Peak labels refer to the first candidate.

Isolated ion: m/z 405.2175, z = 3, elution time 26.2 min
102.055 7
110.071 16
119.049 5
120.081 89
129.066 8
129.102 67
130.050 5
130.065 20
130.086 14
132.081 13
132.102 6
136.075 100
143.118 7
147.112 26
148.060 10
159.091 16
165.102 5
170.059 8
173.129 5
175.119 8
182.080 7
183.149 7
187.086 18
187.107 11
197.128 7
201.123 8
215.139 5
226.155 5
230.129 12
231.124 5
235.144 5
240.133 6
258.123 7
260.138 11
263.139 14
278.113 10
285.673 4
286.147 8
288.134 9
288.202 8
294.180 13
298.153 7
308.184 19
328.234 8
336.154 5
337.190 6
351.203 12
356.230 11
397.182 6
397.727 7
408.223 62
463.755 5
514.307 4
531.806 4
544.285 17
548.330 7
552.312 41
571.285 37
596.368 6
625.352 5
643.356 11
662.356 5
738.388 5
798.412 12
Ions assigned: [(120.08, "immonium F"), (129.07, "int(GA)"), (129.10, "y1-H2O"), (130.09, "y1-NH3"), (136.08, "immonium Y"), (147.11, "y1"), (159.09, "immonium W"), (235.14, "int(VY-CO)"), (260.14, "a2"), (263.14, "int(VY)"), (278.11, "int(YGG)"), (286.15, "y5^2"), (288.13, "b2"), (294.18, "y2"), (351.20, "y3"), (356.23, "int(KGAV)"), (408.22, "y4"), (463.76, "y9^2"), (544.29, "b5"), (571.29, "y5"), (643.36, "b6"), (798.41, "y8")]
Matches:
- TWKGAVYGGFK | near certain
Modified residues: none
Theoretical neutral mass: 1212.6291 Da
Mass error: +1.3 ppm
Intensity explained: 61%
Cleavages seen: 8 of 10
Taxon: Homo sapiens
Neutral mass: 1212.631 Da

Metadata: The sample derives from Homo sapiens. The proteins had been digested by trypsin. Fragmentation method: HCD.